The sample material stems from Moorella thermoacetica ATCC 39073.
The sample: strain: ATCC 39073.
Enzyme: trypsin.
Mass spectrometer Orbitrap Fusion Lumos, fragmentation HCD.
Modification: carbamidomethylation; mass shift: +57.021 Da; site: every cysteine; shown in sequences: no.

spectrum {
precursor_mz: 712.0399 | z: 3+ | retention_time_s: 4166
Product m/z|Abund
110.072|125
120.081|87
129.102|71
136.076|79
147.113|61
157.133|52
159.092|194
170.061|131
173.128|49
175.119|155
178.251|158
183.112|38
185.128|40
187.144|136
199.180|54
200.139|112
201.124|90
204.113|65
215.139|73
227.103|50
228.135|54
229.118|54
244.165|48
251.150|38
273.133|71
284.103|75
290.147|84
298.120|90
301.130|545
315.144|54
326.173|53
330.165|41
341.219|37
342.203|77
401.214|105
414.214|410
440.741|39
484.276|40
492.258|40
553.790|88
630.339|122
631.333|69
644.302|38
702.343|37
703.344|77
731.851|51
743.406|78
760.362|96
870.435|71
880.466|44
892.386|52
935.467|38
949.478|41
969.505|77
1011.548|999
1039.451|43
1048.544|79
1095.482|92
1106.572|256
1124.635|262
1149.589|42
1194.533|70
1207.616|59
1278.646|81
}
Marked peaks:
m/z 175.119: y1
m/z 630.339: y6
m/z 743.406: y7
m/z 880.466: y8
m/z 440.741: y8²⁺
m/z 1106.572: y10
m/z 553.790: y10²⁺
m/z 1207.616: y11
m/z 1278.646: y12
m/z 315.144: b2
m/z 644.302: b5
m/z 298.120: b2-NH3
m/z 330.165: internal TVE
m/z 342.203: internal EVL
m/z 110.072: imm. H
m/z 159.092: imm. W
Likeliest peptide: WQTVEVLATPEHIAANQAR [very strong, 99%]
Mods: none
Precursor mass error: +0.5 ppm
Bonds covered: 9 of 18
Residues whose order the peaks leave open: W1-Q2, T3-E5, V6-L7, P10-E11, A14-A18